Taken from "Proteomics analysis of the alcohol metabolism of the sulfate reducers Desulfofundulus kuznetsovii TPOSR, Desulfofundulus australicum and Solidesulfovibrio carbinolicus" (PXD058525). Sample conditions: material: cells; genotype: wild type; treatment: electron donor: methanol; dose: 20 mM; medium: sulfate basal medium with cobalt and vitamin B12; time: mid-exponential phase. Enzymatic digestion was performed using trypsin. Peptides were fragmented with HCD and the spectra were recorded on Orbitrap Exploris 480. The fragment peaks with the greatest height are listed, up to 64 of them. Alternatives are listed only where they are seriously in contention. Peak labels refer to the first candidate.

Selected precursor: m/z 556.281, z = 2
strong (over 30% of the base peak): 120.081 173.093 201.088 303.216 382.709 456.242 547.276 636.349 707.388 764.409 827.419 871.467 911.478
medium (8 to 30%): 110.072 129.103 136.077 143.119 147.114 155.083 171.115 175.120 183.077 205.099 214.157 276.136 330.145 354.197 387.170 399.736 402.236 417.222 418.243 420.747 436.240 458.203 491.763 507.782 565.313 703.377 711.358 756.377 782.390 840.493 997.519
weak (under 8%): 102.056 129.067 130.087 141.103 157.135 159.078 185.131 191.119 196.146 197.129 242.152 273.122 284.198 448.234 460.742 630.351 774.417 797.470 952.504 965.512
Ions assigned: 175.120: y1 +R; 303.216: y2 +K; 418.243: y3 +D; 565.313: y4 +F; 636.349: y5 +A; 707.388: y6 +A; 354.197: y6++; 764.409: y7 +G; 382.709: y7++; 911.478: y8 +F; 456.242: y8++; 491.763: y9++ +A; 201.088: b2 +EA; 183.077: b2-H2O; 330.145: b3-H2O; 387.170: b4-H2O; 458.203: b5-H2O; 102.056: a1; 173.093: a2; 547.276: precursor-H2O++; 129.067: int GA; 205.099: int FG; 276.136: int AFG; 120.081: immonium F
Interpretation: EAFGAAFDKR (secure, 99%)
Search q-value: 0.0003; Precursor neutral mass: 1110.547 Da
Probably co-isolated: TGNPIDIPASK/2 at m/z 556.80, with 147.114: y1; 159.078: b2; 273.122: b3; 402.236: y4; 630.351: y6; 840.493: y8